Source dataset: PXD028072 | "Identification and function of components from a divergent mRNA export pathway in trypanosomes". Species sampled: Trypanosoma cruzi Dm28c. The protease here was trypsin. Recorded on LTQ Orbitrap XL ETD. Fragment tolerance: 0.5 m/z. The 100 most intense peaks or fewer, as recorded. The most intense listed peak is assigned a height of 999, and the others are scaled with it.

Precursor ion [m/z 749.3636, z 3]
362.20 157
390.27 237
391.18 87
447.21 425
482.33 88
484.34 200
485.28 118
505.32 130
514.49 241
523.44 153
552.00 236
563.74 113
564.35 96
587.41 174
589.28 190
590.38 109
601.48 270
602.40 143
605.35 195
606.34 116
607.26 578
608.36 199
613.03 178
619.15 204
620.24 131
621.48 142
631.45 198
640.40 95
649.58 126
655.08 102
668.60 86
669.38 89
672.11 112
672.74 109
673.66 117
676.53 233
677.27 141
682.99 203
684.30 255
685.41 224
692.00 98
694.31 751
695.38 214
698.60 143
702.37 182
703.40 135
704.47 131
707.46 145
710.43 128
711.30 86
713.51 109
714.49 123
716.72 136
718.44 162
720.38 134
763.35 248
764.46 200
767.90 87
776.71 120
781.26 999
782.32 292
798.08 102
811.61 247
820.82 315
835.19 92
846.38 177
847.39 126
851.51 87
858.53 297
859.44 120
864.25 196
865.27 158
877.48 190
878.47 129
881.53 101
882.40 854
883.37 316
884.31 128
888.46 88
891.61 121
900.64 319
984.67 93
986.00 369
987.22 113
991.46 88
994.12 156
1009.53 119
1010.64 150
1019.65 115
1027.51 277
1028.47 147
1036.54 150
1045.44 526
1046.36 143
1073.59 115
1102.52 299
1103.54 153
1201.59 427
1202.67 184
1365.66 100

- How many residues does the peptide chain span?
  Residues: 20.

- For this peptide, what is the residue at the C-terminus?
  Arginine (R)

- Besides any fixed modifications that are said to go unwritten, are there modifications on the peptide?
  Yes - carbamidomethylation on C16.

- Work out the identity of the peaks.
  390.27 y3 +NTR, 447.21 y4 +G, 607.26 y5 +C(cam), 694.31 y6 +S, 781.26 y7 +S, 882.40 y8 +T, 1045.44 y9 +Y, 484.34 b4, 631.45 b5 +F, 702.37 b6 +A, 858.53 b8 +GV, 1102.52 b10 +ED, 552.00 b10++, 1201.59 b11 +V, 601.48 b11++, 682.99 b12++ +Y, 820.82 b15++ +TSS, 900.64 b16++ +C(cam), 986.00 b18++ +GN, 1036.54 b19++ +T, 589.28 y5-H2O, 677.27 y6-NH3, 763.35 y7-H2O, 391.18 y3 M+1, 608.36 y5 M+1, 695.38 y6 M+1, 782.32 y7 M+1, 859.44 b8 M+1, 883.37 y8 M+1, 1046.36 y9 M+1, 1103.54 b10 M+1, 1202.67 b11 M+1

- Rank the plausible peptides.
  KILEFAGVEDVYTSSC(cam)GNTR
How sure: 99%

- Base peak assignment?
  m/z 781.26 represents y7, namely the last 7 residues (SSCGNTR), charge 1+.

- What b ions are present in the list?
  b4, b5, b6, b8, b10, b11, b12, b15, b16, b18 and b19.

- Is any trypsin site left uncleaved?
  The enzyme failed to cut after K1, giving a count of 1.

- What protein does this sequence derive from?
  Small ribosomal subunit protein uS5 (C3747_18g54, A0A2V2W4C7), residues 193 to 212; the same sequence is also encoded elsewhere (other genes: 2).